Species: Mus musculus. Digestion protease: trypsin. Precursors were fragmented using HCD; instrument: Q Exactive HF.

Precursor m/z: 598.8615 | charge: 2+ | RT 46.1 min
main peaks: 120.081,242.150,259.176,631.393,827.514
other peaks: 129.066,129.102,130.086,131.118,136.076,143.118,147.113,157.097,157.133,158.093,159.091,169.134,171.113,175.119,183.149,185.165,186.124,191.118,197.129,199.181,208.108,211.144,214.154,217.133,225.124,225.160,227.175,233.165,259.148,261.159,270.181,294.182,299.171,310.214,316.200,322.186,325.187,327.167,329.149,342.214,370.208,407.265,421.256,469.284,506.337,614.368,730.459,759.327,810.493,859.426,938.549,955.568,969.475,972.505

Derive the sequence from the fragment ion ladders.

The precursor m/z of 598.8615 at charge 2+ translates to a neutral mass of 1195.708 Da.

From the C-terminus, the y series, with water plus one proton (19.018) as its origin:
y1 175.119: +156.101 = R
y2 322.186: +147.067 = F
y3 421.256: +99.070 = V
y5 631.393: +210.137 = a gap that may be L/I + P (this step gives no order)
y6 730.459: +99.066 = V
y7 827.514: +97.055 = P
y8 955.568: +128.054 = Q
Subtract the last y ion from the whole peptide (MH+): 241.15 = a gap that may be L/I + Q (this step gives no order)

Series: b; read from: N-terminus; start: a proton (1.007):
b? 129.066: +128.059 = a gap that may be Q, or A + G (this step gives no order)
b? 242.150: +113.084 = L/I
b? 370.208: +128.058 = Q

The steps fix [128.059]LQPV[210.137]VFR, where a mass stands for residues that they leave open. L stands for leucine or isoleucine, which have the same mass.

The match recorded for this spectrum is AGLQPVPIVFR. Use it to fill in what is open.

AG weighs 128.059, for the gap of 128.059.
PI weighs 210.137, for the gap of 210.137.
Calculated mass 1195.708 Da; observed 1195.708 Da.

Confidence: 99%
Peaks accounted for: 175.119 y1; 322.186 y2; 421.256 y3; 631.393 y5; 316.200 y5^2; 730.459 y6; 827.514 y7; 955.568 y8; 129.066 b2; 242.150 b3; 370.208 b4; 158.093 y1-17; 614.368 y5-17; 810.493 y7-17; 938.549 y8-17; 214.154 a3; 342.214 a4; 143.118 internal GL-28; 169.134 internal PV-28; 171.113 internal GL; 183.149 internal PI-28; 197.129 internal PV; 211.144 internal PI; 294.182 internal PVP; 299.171 internal GLQ; 310.214 internal VPI; 325.187 internal QPV; 407.265 internal PVPI; 506.337 internal PVPIV; 120.081 immonium F